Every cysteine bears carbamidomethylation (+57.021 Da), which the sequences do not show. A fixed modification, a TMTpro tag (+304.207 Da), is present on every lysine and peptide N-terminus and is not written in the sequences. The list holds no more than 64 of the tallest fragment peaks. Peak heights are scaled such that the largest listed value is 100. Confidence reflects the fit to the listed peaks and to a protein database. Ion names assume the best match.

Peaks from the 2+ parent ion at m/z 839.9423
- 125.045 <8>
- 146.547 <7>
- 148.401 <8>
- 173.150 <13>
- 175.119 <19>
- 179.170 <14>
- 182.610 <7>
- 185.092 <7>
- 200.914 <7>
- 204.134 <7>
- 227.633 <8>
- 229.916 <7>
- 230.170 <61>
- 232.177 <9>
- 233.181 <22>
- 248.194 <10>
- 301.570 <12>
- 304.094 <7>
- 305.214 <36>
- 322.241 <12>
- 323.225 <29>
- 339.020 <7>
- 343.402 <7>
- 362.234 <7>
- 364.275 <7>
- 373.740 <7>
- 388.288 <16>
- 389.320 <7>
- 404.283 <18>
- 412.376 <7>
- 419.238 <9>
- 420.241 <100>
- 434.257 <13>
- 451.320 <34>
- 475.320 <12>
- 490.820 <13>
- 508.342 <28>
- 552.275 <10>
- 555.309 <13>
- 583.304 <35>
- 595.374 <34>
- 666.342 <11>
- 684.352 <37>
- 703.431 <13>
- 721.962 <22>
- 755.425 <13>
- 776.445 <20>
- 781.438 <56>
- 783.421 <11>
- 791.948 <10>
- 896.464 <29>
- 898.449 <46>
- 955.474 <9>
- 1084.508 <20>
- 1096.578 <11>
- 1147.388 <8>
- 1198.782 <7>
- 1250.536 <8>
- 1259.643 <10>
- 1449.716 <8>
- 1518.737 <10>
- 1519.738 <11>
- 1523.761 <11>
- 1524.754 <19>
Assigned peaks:
y1 +K 451.32
y2 +G 508.34
y3 +S 595.37
y5 +GE 781.44
y6 +D 896.46
y8 +TV 1096.58
y9 +Y 1259.64
b1 +D 420.24
b2 +Y 583.30
b3 +T 684.35
b4 +V 783.42
b5 +D 898.45
b6 +G 955.47
b7 +E 1084.51
b3-H2O 666.34
a2 555.31
a4 755.43
intact tag 305.21
Hits:
  DYTVDGESGK (0.99)
Calculated mass: 1677.8707 Da | Precursor mass error: -0.4 ppm | Matched intensity: 49% | Backbone bonds with an ion: 9 of 9 | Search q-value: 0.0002 | From protein: Signal recognition particle subunit SRP68 (Srp68, A0A8I6G2B2)

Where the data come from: The sample was sourced from Rattus norvegicus. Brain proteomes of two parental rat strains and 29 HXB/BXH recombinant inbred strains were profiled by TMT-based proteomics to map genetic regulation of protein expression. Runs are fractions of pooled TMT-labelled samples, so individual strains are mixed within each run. Experimental condition: material: whole brain. For digestion, trypsin was used. Acquisition details: instrument Orbitrap Fusion, fragmentation HCD.